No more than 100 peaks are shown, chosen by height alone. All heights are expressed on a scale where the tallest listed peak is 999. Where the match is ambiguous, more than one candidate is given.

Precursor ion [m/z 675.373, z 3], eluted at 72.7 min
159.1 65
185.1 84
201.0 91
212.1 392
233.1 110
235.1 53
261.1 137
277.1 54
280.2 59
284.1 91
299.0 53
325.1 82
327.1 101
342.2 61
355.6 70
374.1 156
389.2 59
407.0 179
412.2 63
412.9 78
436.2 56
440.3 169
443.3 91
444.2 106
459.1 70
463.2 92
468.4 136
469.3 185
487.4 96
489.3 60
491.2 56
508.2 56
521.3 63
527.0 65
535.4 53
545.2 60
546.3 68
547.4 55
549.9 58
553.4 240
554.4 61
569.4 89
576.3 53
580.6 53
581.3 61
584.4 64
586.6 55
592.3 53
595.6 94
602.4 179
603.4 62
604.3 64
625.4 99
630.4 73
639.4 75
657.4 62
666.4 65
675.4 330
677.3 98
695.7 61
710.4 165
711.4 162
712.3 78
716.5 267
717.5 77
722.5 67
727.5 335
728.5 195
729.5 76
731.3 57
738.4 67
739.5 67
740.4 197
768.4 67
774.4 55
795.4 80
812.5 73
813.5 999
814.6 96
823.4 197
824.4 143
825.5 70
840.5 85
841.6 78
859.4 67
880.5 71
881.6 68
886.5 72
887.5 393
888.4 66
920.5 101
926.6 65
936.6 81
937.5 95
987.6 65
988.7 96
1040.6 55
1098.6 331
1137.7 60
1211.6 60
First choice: FK(+8)LDLDFPNLPYLLDGK(+8)
How sure: very strong
Close rivals: nothing close
PTMs: a heavy SILAC label on K2 and a heavy SILAC label on K17
Explained intensity: 40%
Bond coverage: 12 of 16
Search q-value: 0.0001
From protein: Glutathione S-transferase Mu 3 (GSTM3, P21266)
Protein's organism: Homo sapiens
Order taken from the database: F1-K2, L3-L5, G16-K17
Ion assignments: 212.1 is y2+, 284.1 is b2+, 327.1 is y3+, 440.3 is y4+, 535.4 is y5-H2O+, 549.9 is b9++, 553.4 is y5+, 554.4 is y5+ 13C, 569.4 is y10++, 625.4 is b5+, 716.5 is y6+, 717.5 is y6+ 13C, 722.5 is b6-H2O+, 727.5 is b12-H2O++, 740.4 is b6+, 813.5 is y7+, 840.5 is b14-H2O++, 887.5 is b7+, 888.4 is b7+ 13C, 926.6 is y8+, 1040.6 is y9+, 1098.6 is b9+, 1137.7 is y10+, 1211.6 is b10+

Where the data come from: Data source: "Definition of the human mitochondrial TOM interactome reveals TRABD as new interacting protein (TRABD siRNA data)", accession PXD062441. The sample was taken from Homo sapiens. The sample: strain: HEK293 Flp-In T-REx; material: whole cell lysate; medium: SILAC DMEM high glucose with 10% dialyzed FBS; time: 72 h after siRNA transfection; silac mix: TRABD siRNA versus non-targeting siRNA. Protease used: trypsin. Mass spectrometer Orbitrap Ascend, fragmentation HCD. MS2 resolution: low (0.5 m/z tolerance).